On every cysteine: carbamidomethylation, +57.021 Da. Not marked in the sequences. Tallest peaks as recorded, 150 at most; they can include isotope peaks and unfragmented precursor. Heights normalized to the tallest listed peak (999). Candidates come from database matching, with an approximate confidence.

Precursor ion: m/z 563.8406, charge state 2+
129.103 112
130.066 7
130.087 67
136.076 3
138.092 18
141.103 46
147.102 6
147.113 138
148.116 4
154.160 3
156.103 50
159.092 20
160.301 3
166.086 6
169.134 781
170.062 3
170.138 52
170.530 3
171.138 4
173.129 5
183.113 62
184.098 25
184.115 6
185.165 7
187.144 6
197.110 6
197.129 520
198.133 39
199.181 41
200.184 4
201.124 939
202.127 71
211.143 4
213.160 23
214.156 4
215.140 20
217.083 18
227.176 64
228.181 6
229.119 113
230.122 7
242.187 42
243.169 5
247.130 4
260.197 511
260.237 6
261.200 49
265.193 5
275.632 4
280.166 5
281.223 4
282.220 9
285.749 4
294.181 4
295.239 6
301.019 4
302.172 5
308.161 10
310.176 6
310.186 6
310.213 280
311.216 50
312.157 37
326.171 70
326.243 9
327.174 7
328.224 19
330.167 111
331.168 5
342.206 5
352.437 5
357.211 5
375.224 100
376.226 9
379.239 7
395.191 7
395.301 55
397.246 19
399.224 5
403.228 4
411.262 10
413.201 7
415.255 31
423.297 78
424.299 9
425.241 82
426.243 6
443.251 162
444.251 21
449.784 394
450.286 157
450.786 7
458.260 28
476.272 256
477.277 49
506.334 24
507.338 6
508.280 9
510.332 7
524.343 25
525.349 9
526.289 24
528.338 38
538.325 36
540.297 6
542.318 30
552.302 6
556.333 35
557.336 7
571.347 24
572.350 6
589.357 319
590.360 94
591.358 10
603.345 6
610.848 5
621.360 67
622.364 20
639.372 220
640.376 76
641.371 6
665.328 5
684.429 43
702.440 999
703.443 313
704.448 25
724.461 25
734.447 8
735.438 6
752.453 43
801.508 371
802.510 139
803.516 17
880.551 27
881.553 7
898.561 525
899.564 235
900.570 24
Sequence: DLPVLLTDLK
Reliability: very strong
Alternatives: -
Modifications: none
Error: +1.9 ppm
Intensity explained: 92%
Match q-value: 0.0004
Protein: Aldehyde dehydrogenase 1A1 (ALDH1A1, P00352)
Residues: 8-17
Taxon: Homo sapiens
Measured neutral mass: 1125.667 Da
Fragment annotation: y1-18 at 129.10, y1-17 at 130.09, y1 at 147.11, y1+i at 148.12, internal-PV-28 at 169.13, internal-PV-28+i at 170.14, internal-VL-28 at 185.17, internal-LT-28 at 187.14, internal-PV at 197.13, internal-PV+i at 198.13, internal-LL-28 at 199.18, internal-LL-28+i at 200.18, a2 at 201.12, a2+i at 202.13, internal-LP at 211.14, internal-VL at 213.16, internal-LT at 215.14, internal-TD at 217.08, internal-LL at 227.18, internal-LL+i at 228.18, b2 at 229.12, b2+i at 230.12, y2-18 at 242.19, y2-17 at 243.17, y2 at 260.20, y2+i at 261.20, b3-18 at 308.16, internal-LPV at 310.21, internal-LPV+i at 311.22, internal-LTD-18 at 312.16, b3 at 326.17, internal-VLL at 326.24, b3+i at 327.17, internal-LLT at 328.22, internal-LTD at 330.17, internal-LTD+i at 331.17, y3-18 at 357.21, y3 at 375.22, y3+i at 376.23, a4 at 397.25, internal-LPVL at 423.30, internal-LPVL+i at 424.30, b4 at 425.24, b4+i at 426.24, internal-LLTD at 443.25, internal-LLTD+i at 444.25, y8^2 at 449.78, y8^2+i at 450.29, y8^2+2i at 450.79, y4-18 at 458.26, y4 at 476.27, y4+i at 477.28, a5 at 510.33, internal-PVLLT at 524.34, internal-PVLLT+i at 525.35, b5 at 538.33, y5-18 at 571.35, y5-18+i at 572.35, y5 at 589.36, y5+i at 590.36, y5+2i at 591.36, internal-PVLLTD at 639.37, internal-PVLLTD+i at 640.38, y6-18 at 684.43, y6 at 702.44, y6+i at 703.44, y6+2i at 704.45, a7 at 724.46, b7-18 at 734.45, b7 at 752.45, y7 at 801.51, y7+i at 802.51, y7+2i at 803.52, y8-18 at 880.55, y8-18+i at 881.55, y8 at 898.56, y8+i at 899.56, y8+2i at 900.57

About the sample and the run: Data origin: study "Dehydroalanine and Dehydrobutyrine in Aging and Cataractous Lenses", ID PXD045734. The sample analysed here came from Homo sapiens. The sample: material: lens fiber cells; extract: urea-insoluble fraction. For digestion, trypsin was used. The mass spectrometer used was Q Exactive, with HCD as the fragmentation method.